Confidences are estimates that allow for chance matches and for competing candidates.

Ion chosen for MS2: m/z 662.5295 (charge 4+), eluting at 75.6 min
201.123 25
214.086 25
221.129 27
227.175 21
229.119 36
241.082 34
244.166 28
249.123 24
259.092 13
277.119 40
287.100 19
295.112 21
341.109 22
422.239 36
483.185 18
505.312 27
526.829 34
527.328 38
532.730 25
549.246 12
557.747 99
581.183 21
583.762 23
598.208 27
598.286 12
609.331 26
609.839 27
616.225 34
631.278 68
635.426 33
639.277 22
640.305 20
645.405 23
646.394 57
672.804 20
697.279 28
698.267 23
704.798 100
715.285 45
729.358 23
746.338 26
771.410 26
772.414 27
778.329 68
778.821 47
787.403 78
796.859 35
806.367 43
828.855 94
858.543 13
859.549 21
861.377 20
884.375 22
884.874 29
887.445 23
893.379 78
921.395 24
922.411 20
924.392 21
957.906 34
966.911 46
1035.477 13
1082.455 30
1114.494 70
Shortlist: {"EEANGDVFETFM[Oxidation]FPC[Carbamidomethyl]QHC[Carbamidomethyl]ERK": 0.99}
Modifications: oxidation on M12, carbamidomethylation on C15 and carbamidomethylation on C18; Chemical formula: C112H163N31O38S3; Share of listed intensity explained: 55%; Organism: Homo sapiens; Measured neutral mass: 2646.089 Da
Ion assignments: 729.358 [y5+] | 1114.494 [y8+] | 557.747 [y8++] | 631.278 [y9++] | 704.798 [y10++] | 778.329 [y11++] | 828.855 [y12++] | 893.379 [y13++] | 966.911 [y14++] | 259.092 [b2+] | 616.225 [b6+] | 715.285 [b7+] | 672.804 [y10-CH4SO++] | 746.338 [y11-CH4SO++] | 796.859 [y12-CH4SO++] | 861.377 [y13-CH4SO++] | 884.375 [y13-H2O++] | 884.874 [y13-NH3++] | 957.906 [y14-H2O++] | 241.082 [b2-H2O+] | 483.185 [b5-H2O+] | 598.208 [b6-H2O+] | 697.279 [b7-H2O+] | 698.267 [b7-NH3+] | 221.129 [internal-TF-CO] | 249.123 [internal-TF] | 277.119 [internal-FE] | 287.100 [internal-NGD] | 295.112 [internal-FM[Oxidation]]

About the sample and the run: Sample species: Homo sapiens. The sample: strain: U2OS; treatment: hydroxyurea; time: 24 h; extract: His10-SUMO-2 conjugate purification (denaturing). Cleaved with trypsin. MS2 fragmentation method: HCD.